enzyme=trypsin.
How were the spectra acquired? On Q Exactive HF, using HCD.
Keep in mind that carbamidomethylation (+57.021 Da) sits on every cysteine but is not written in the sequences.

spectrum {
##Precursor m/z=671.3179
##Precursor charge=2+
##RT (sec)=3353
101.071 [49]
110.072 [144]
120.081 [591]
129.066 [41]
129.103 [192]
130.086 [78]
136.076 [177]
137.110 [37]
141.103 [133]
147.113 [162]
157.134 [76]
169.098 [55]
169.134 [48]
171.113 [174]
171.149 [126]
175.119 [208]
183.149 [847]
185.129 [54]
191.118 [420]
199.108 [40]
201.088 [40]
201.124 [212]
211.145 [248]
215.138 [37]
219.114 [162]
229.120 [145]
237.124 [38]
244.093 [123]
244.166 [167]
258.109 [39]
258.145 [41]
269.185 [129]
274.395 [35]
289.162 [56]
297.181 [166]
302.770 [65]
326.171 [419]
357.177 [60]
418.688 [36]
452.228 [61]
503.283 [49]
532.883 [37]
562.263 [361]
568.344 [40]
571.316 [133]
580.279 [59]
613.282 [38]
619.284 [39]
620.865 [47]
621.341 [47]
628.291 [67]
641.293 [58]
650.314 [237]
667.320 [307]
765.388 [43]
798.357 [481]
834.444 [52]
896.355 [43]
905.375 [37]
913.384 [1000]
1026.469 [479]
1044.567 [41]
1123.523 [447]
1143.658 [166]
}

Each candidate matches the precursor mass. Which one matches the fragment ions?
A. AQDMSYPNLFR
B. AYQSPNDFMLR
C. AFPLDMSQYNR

Candidate C, AFPLDMSQYNR.

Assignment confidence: 0.99
Ions assigned: 101.07 Q immonium, 120.08 F immonium, 136.08 Y immonium, 175.12 y1, 183.15 int PL-28, 191.12 a2, 201.12 int LD-28, 211.15 int PL, 219.11 b2, 229.12 int LD, 289.16 y2, 326.17 int PLD, 452.23 y3, 562.26 y9^2+, 580.28 y4, 667.32 y5, 798.36 y6, 896.36 y7-17, 913.38 y7, 1026.47 y8, 1123.52 y9